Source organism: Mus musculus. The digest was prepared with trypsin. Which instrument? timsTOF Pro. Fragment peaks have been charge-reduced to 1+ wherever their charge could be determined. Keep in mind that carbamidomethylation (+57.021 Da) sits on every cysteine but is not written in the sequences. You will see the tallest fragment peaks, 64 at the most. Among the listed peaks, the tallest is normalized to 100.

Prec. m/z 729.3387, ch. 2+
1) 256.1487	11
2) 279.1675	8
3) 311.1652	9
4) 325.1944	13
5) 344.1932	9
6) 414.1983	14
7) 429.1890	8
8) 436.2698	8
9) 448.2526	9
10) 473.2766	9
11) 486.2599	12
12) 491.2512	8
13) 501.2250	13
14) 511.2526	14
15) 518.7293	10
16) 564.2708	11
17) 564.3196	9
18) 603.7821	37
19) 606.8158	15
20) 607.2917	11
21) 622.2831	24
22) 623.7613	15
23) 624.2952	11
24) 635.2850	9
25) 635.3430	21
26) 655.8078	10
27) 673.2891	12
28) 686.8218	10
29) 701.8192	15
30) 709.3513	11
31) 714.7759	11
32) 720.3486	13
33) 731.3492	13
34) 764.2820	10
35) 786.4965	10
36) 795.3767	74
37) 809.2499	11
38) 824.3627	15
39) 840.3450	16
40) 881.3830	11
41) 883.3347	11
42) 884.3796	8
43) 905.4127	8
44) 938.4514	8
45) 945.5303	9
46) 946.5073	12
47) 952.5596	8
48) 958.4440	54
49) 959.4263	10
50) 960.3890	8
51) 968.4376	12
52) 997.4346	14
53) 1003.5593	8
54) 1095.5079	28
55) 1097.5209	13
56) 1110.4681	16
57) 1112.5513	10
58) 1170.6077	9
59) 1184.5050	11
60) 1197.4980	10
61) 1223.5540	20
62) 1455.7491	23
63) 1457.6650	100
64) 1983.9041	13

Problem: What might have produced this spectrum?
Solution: SFQHYCAEFIR (0.99)

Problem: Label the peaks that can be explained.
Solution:
* 429.19 = int(QHY)
* 564.32 = y4
* 603.78 = y9-17^2
* 635.34 = y5
* 795.38 = y6
* 958.44 = y7
* 1095.51 = y8
* 1223.55 = y9
* 1457.67 = p